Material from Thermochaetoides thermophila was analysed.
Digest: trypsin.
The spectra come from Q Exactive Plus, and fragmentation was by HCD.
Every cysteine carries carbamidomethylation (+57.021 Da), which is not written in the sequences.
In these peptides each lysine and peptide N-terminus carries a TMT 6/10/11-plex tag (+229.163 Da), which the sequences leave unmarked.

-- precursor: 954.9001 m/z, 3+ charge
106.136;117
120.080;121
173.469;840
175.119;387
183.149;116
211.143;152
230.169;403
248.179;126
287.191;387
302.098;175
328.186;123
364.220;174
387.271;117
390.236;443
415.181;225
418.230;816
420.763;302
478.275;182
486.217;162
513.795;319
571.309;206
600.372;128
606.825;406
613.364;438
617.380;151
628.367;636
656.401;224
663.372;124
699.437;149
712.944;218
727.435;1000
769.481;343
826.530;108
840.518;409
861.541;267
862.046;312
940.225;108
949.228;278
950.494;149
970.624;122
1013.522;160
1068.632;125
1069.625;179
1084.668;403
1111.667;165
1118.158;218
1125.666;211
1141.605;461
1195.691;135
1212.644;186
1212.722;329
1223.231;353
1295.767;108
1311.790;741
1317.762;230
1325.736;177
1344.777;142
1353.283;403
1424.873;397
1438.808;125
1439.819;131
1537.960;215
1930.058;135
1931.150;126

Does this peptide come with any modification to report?
Modifications to report: none.

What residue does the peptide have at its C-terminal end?
R (arginine).

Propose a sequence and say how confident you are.
GMPIVLDADALLIVQNKPELVR - 99%

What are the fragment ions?
m/z 175.119: y1
m/z 387.271: y3
m/z 613.364: y5
m/z 970.624: y6
m/z 1084.668: y7
m/z 1212.722: y8
m/z 1311.790: y9
m/z 656.401: y9^2+
m/z 1424.873: y10
m/z 712.944: y10^2+
m/z 1537.960: y11
m/z 769.481: y11^2+
m/z 861.541: y13^2+
m/z 1068.632: y17^2+
m/z 1118.158: y18^2+
m/z 1223.231: y20^2+
m/z 287.191: b1
m/z 418.230: b2
m/z 628.367: b4
m/z 727.435: b5
m/z 840.518: b6
m/z 1141.605: b9
m/z 1212.644: b10
m/z 1325.736: b11
m/z 1438.808: b12
m/z 1125.666: b17^2+
m/z 1344.777: b21^2+
m/z 1195.691: y8-17
m/z 390.236: a2
m/z 600.372: a4
m/z 699.437: a5
m/z 949.228: precursor-17^3+
m/z 183.149: internal PI-28
m/z 211.143: internal PI
m/z 302.098: internal DAD
m/z 328.186: internal VLD
m/z 415.181: internal LDAD
m/z 230.169: whole tag
m/z 862.046: y13^2+ isotope
m/z 1439.819: b12 isotope

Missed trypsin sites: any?
None present.

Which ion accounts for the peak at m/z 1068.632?
m/z 1068.632 represents y17^2+, namely the last 17 residues (LDADALLIVQNKPELVR), charge 2+.

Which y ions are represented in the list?
y1, y3, y5, y6, y7, y8, y9, y10, y11, y13, y17, y18 and y20.

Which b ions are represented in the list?
b1, b2, b4, b5, b6, b9, b10, b11, b12, b17 and b21.